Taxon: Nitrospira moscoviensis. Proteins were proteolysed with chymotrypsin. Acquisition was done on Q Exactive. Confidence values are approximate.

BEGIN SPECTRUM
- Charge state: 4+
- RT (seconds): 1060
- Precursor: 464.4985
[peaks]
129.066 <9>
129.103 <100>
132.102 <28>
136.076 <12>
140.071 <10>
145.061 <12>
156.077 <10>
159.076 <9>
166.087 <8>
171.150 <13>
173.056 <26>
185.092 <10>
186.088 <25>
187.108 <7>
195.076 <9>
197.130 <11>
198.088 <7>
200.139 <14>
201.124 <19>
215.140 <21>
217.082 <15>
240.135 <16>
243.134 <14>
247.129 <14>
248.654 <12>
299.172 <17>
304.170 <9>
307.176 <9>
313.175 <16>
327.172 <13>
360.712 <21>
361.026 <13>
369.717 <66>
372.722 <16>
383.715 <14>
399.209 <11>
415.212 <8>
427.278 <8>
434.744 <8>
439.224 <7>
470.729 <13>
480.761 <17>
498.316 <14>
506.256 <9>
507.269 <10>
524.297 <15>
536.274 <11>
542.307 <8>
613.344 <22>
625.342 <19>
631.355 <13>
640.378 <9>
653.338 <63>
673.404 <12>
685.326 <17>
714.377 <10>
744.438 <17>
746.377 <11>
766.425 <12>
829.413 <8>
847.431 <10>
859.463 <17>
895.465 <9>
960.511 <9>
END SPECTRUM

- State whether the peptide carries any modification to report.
  Yes (cyclisation to pyroglutamate on the N-terminus).

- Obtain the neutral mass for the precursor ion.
  Evaluating 4 × (m/z − 1.00728) gives 1853.965 Da.

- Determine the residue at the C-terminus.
  L/I = leucine or isoleucine.

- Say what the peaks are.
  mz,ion
132.10,y1
240.14,b2
247.13,y2
327.17,b6++
372.72,y7++
383.72,b7++
427.28,int(ARAK)
480.76,y9++
507.27,b5-NH3
524.30,b5
536.27,y10-H2O++
625.34,a6
653.34,b6
673.40,y6
744.44,y7
766.43,b7
859.46,y8
895.47,b8
960.51,y9

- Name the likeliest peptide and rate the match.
  * [Gln->pyro-Glu]-QKRAGELETDAARAKDL - 99%

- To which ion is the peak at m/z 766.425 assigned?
  Identity of m/z 766.425: b7 - the first 7 residues (QKRAGEL), charge 1+.

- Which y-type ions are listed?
  y1, y2, y6, y7, y8 and y9.

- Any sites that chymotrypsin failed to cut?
  1 missed, following L7.

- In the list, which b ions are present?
  b2, b5, b6, b7 and b8.